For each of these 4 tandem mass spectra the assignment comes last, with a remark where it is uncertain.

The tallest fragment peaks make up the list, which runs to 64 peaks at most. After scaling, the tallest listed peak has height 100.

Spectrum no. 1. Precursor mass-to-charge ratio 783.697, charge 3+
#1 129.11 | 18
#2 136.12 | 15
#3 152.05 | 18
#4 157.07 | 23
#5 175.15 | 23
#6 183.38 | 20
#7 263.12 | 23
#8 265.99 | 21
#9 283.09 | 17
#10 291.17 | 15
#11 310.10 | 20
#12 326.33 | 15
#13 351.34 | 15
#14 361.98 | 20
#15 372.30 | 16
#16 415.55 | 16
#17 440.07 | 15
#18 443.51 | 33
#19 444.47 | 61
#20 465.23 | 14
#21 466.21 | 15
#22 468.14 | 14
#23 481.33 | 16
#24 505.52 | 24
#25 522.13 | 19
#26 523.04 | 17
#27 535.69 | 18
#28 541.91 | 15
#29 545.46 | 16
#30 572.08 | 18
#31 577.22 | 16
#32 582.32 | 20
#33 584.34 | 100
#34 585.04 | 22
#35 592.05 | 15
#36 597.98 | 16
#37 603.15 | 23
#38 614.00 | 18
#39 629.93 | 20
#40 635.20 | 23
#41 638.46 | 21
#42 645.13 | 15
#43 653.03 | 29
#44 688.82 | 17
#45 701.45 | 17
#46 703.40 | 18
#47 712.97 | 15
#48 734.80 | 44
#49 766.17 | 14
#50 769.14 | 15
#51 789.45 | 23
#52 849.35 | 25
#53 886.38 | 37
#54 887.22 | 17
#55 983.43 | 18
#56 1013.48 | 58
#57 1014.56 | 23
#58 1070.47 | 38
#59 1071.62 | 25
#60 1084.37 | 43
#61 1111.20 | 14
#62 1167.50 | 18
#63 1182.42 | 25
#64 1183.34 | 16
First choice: RLS[Phospho]ESPVFDAPPSPPDSLSDR (55%); or RLSES[Phospho]PVFDAPPSPPDSLSDR (45%)
What each peak is (best match):
#1 129.11 | 18 "a1"
#2 136.12 | 15 "?"
#3 152.05 | 18 "?"
#4 157.07 | 23 "y1-H2O"
#5 175.15 | 23 "y1"
#6 183.38 | 20 "?"
#7 263.12 | 23 "?"
#8 265.99 | 21 "?"
#9 283.09 | 17 "?"
#10 291.17 | 15 "?"
#11 310.10 | 20 "?"
#12 326.33 | 15 "?"
#13 351.34 | 15 "?"
#14 361.98 | 20 "?"
#15 372.30 | 16 "?"
#16 415.55 | 16 "?"
#17 440.07 | 15 "?"
#18 443.51 | 33 "y8 2+"
#19 444.47 | 61 "?"
#20 465.23 | 14 "?"
#21 466.21 | 15 "?"
#22 468.14 | 14 "b4-H3PO4"
#23 481.33 | 16 "?"
#24 505.52 | 24 "?"
#25 522.13 | 19 "?"
#26 523.04 | 17 "?"
#27 535.69 | 18 "y10 2+"
#28 541.91 | 15 "?"
#29 545.46 | 16 "?"
#30 572.08 | 18 "?"
#31 577.22 | 16 "y5"
#32 582.32 | 20 "?"
#33 584.34 | 100 "y11 2+"
#34 585.04 | 22 "?"
#35 592.05 | 15 "b10 2+"
#36 597.98 | 16 "?"
#37 603.15 | 23 "?"
#38 614.00 | 18 "?"
#39 629.93 | 20 "?"
#40 635.20 | 23 "b5-H2O"
#41 638.46 | 21 "?"
#42 645.13 | 15 "?"
#43 653.03 | 29 "b5"
#44 688.82 | 17 "b12 2+"
#45 701.45 | 17 "?"
#46 703.40 | 18 "?"
#47 712.97 | 15 "?"
#48 734.80 | 44 "?"
#49 766.17 | 14 "?"
#50 769.14 | 15 "?"
#51 789.45 | 23 "y7"
#52 849.35 | 25 "b7"
#53 886.38 | 37 "y8"
#54 887.22 | 17 "y8 iso1"
#55 983.43 | 18 "?"
#56 1013.48 | 58 "b9-H3PO4"
#57 1014.56 | 23 "b9-H3PO4 iso1"
#58 1070.47 | 38 "y10"
#59 1071.62 | 25 "y10 iso1"
#60 1084.37 | 43 "b10-H3PO4"
#61 1111.20 | 14 "?"
#62 1167.50 | 18 "y11"
#63 1182.42 | 25 "b10"
#64 1183.34 | 16 "b10 iso1"

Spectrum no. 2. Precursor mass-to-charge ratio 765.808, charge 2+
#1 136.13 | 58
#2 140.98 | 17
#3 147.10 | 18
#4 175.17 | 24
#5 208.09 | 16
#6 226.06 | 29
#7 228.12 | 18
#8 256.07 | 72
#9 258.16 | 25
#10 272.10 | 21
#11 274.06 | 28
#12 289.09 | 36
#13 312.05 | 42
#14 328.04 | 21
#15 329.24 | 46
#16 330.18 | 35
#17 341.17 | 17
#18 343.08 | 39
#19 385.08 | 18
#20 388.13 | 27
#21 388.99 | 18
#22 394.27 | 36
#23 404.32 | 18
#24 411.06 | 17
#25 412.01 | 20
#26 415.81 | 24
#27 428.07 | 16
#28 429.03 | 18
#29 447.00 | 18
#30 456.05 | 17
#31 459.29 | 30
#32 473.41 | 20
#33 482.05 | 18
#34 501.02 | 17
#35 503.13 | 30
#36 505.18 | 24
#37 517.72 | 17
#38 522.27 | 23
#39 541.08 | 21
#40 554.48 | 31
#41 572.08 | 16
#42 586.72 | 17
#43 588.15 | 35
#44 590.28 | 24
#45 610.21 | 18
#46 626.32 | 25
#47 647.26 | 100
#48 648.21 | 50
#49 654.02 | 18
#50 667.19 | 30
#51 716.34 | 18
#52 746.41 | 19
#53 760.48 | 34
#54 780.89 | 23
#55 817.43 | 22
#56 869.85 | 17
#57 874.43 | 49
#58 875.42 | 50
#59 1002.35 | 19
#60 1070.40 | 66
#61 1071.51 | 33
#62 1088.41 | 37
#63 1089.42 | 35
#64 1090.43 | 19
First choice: GTDASS[Phospho]DTQEAVNR (90%); or GTDAS[Phospho]SDTQEAVNR (5%)
What each peak is (best match):
#1 136.13 | 58 "?"
#2 140.98 | 17 "b2-H2O"
#3 147.10 | 18 "?"
#4 175.17 | 24 "y1"
#5 208.09 | 16 "?"
#6 226.06 | 29 "?"
#7 228.12 | 18 "?"
#8 256.07 | 72 "b3-H2O"
#9 258.16 | 25 "?"
#10 272.10 | 21 "y2-NH3"
#11 274.06 | 28 "b3"
#12 289.09 | 36 "y2"
#13 312.05 | 42 "?"
#14 328.04 | 21 "?"
#15 329.24 | 46 "?"
#16 330.18 | 35 "?"
#17 341.17 | 17 "?"
#18 343.08 | 39 "?"
#19 385.08 | 18 "?"
#20 388.13 | 27 "y3"
#21 388.99 | 18 "?"
#22 394.27 | 36 "?"
#23 404.32 | 18 "?"
#24 411.06 | 17 "?"
#25 412.01 | 20 "?"
#26 415.81 | 24 "?"
#27 428.07 | 16 "?"
#28 429.03 | 18 "?"
#29 447.00 | 18 "?"
#30 456.05 | 17 "?"
#31 459.29 | 30 "y4"
#32 473.41 | 20 "?"
#33 482.05 | 18 "?"
#34 501.02 | 17 "?"
#35 503.13 | 30 "?"
#36 505.18 | 24 "?"
#37 517.72 | 17 "?"
#38 522.27 | 23 "?"
#39 541.08 | 21 "?"
#40 554.48 | 31 "?"
#41 572.08 | 16 "?"
#42 586.72 | 17 "?"
#43 588.15 | 35 "y5"
#44 590.28 | 24 "?"
#45 610.21 | 18 "?"
#46 626.32 | 25 "?"
#47 647.26 | 100 "?"
#48 648.21 | 50 "?"
#49 654.02 | 18 "?"
#50 667.19 | 30 "?"
#51 716.34 | 18 "y6"
#52 746.41 | 19 "?"
#53 760.48 | 34 "?"
#54 780.89 | 23 "?"
#55 817.43 | 22 "y7"
#56 869.85 | 17 "?"
#57 874.43 | 49 "?"
#58 875.42 | 50 "?"
#59 1002.35 | 19 "?"
#60 1070.40 | 66 "?"
#61 1071.51 | 33 "?"
#62 1088.41 | 37 "y10-H3PO4"
#63 1089.42 | 35 "?"
#64 1090.43 | 19 "?"

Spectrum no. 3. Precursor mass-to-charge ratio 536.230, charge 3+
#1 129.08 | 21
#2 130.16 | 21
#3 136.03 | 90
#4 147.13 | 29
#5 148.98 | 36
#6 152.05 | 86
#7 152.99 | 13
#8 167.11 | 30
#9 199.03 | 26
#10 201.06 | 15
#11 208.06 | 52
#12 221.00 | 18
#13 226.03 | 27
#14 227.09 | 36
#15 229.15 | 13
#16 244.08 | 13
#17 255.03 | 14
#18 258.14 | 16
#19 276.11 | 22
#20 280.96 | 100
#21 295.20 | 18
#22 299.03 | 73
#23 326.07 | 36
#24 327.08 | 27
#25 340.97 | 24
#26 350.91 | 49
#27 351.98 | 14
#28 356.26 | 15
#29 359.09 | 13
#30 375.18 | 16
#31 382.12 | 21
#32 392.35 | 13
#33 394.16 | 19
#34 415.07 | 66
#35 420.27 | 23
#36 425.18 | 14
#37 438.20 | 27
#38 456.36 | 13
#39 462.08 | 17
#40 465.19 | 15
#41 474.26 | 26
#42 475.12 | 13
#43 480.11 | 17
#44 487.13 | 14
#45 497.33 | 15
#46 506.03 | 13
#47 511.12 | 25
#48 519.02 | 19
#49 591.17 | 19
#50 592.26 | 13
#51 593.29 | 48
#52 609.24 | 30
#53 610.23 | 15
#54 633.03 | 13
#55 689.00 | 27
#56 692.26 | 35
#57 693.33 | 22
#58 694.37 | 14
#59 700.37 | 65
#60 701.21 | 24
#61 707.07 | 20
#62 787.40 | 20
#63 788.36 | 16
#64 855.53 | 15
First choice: RSS[Phospho]S[Phospho]ELSPEVVEK (55%); or RS[Phospho]S[Phospho]SELSPEVVEK (30%); or RS[Phospho]SS[Phospho]ELSPEVVEK (15%)
What each peak is (best match):
#1 129.08 | 21 "a1 or y1-H2O"
#2 130.16 | 21 "?"
#3 136.03 | 90 "?"
#4 147.13 | 29 "y1"
#5 148.98 | 36 "?"
#6 152.05 | 86 "?"
#7 152.99 | 13 "?"
#8 167.11 | 30 "?"
#9 199.03 | 26 "?"
#10 201.06 | 15 "?"
#11 208.06 | 52 "?"
#12 221.00 | 18 "?"
#13 226.03 | 27 "b2-H2O"
#14 227.09 | 36 "b2-NH3"
#15 229.15 | 13 "?"
#16 244.08 | 13 "b2"
#17 255.03 | 14 "?"
#18 258.14 | 16 "y2-H2O"
#19 276.11 | 22 "y2"
#20 280.96 | 100 "?"
#21 295.20 | 18 "?"
#22 299.03 | 73 "?"
#23 326.07 | 36 "?"
#24 327.08 | 27 "?"
#25 340.97 | 24 "?"
#26 350.91 | 49 "y6 2+"
#27 351.98 | 14 "?"
#28 356.26 | 15 "?"
#29 359.09 | 13 "?"
#30 375.18 | 16 "y3"
#31 382.12 | 21 "?"
#32 392.35 | 13 "?"
#33 394.16 | 19 "y7 2+ or b3-NH3"
#34 415.07 | 66 "?"
#35 420.27 | 23 "?"
#36 425.18 | 14 "?"
#37 438.20 | 27 "?"
#38 456.36 | 13 "?"
#39 462.08 | 17 "?"
#40 465.19 | 15 "?"
#41 474.26 | 26 "y4"
#42 475.12 | 13 "?"
#43 480.11 | 17 "b4-H3PO4"
#44 487.13 | 14 "?"
#45 497.33 | 15 "?"
#46 506.03 | 13 "?"
#47 511.12 | 25 "?"
#48 519.02 | 19 "?"
#49 591.17 | 19 "?"
#50 592.26 | 13 "?"
#51 593.29 | 48 "?"
#52 609.24 | 30 "b5-H3PO4"
#53 610.23 | 15 "b5-H3PO4 iso1"
#54 633.03 | 13 "?"
#55 689.00 | 27 "?"
#56 692.26 | 35 "?"
#57 693.33 | 22 "?"
#58 694.37 | 14 "?"
#59 700.37 | 65 "y6"
#60 701.21 | 24 "y6 iso1"
#61 707.07 | 20 "b5"
#62 787.40 | 20 "y7"
#63 788.36 | 16 "?"
#64 855.53 | 15 "?"

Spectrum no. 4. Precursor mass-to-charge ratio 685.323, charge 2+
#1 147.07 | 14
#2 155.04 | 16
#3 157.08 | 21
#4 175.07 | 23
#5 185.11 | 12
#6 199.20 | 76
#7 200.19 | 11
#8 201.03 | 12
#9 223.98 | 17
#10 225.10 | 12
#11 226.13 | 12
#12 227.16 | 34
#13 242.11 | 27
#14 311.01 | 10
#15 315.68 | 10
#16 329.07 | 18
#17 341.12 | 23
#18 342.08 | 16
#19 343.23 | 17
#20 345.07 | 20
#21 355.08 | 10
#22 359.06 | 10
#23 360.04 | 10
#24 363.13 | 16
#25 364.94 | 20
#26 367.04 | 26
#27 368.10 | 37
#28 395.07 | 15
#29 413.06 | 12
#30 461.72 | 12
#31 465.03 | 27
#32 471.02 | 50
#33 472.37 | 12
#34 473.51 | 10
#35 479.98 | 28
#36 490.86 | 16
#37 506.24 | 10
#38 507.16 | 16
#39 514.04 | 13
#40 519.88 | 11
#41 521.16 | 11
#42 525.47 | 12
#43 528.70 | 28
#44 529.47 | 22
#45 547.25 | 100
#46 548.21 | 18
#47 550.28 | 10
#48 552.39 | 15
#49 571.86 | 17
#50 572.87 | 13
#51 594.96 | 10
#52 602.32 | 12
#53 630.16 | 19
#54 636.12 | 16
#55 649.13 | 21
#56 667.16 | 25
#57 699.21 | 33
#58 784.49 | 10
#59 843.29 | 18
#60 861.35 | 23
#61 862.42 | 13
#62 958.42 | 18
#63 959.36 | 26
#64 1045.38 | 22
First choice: IISPGSST[Phospho]PSSTR (95%)
What each peak is:
#1 147.07 | 14 "?"
#2 155.04 | 16 "?"
#3 157.08 | 21 "y1-H2O"
#4 175.07 | 23 "y1"
#5 185.11 | 12 "?"
#6 199.20 | 76 "a2"
#7 200.19 | 11 "?"
#8 201.03 | 12 "?"
#9 223.98 | 17 "?"
#10 225.10 | 12 "?"
#11 226.13 | 12 "?"
#12 227.16 | 34 "b2"
#13 242.11 | 27 "?"
#14 311.01 | 10 "?"
#15 315.68 | 10 "?"
#16 329.07 | 18 "?"
#17 341.12 | 23 "?"
#18 342.08 | 16 "?"
#19 343.23 | 17 "?"
#20 345.07 | 20 "?"
#21 355.08 | 10 "?"
#22 359.06 | 10 "?"
#23 360.04 | 10 "?"
#24 363.13 | 16 "y3"
#25 364.94 | 20 "?"
#26 367.04 | 26 "?"
#27 368.10 | 37 "?"
#28 395.07 | 15 "?"
#29 413.06 | 12 "?"
#30 461.72 | 12 "?"
#31 465.03 | 27 "?"
#32 471.02 | 50 "?"
#33 472.37 | 12 "?"
#34 473.51 | 10 "?"
#35 479.98 | 28 "?"
#36 490.86 | 16 "?"
#37 506.24 | 10 "?"
#38 507.16 | 16 "?"
#39 514.04 | 13 "?"
#40 519.88 | 11 "?"
#41 521.16 | 11 "?"
#42 525.47 | 12 "?"
#43 528.70 | 28 "y10 2+"
#44 529.47 | 22 "?"
#45 547.25 | 100 "y5"
#46 548.21 | 18 "y5 iso1"
#47 550.28 | 10 "?"
#48 552.39 | 15 "?"
#49 571.86 | 17 "?"
#50 572.87 | 13 "?"
#51 594.96 | 10 "?"
#52 602.32 | 12 "?"
#53 630.16 | 19 "y6-H3PO4"
#54 636.12 | 16 "?"
#55 649.13 | 21 "?"
#56 667.16 | 25 "?"
#57 699.21 | 33 "?"
#58 784.49 | 10 "?"
#59 843.29 | 18 "?"
#60 861.35 | 23 "y9-H3PO4"
#61 862.42 | 13 "y9-H3PO4 iso1"
#62 958.42 | 18 "y10-H3PO4"
#63 959.36 | 26 "y9"
#64 1045.38 | 22 "y11-H3PO4"

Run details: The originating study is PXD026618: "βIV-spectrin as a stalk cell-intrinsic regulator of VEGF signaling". The sample analysed here came from Mus musculus. The mass spectrometer used for acquisition was Orbitrap Fusion Lumos. Fragments were measured at unit resolution, so match them within 0.5 m/z.